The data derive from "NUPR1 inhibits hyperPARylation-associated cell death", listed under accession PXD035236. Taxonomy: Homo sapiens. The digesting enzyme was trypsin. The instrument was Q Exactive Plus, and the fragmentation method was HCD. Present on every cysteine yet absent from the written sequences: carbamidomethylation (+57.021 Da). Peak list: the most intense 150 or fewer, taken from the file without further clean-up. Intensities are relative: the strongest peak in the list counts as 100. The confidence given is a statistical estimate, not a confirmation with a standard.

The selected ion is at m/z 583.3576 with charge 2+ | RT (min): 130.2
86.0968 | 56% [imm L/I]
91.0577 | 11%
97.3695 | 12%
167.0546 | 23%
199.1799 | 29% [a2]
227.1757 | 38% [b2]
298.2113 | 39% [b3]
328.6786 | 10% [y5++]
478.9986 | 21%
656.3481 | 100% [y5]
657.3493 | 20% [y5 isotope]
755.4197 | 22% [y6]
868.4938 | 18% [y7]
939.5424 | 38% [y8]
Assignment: ILALVPPWTR, good, 90%
Mods: none
Formula: C57H92N14O12
Monoisotopic mass: 1164.7019 Da
Mass error: -1.1 ppm
Share of listed intensity explained: 85%
Protein match: Elongator complex protein 3 (ELP3, Q9H9T3)
Residues: 352-361
Organism: Homo sapiens
Residues the ladder does not order: P6-R10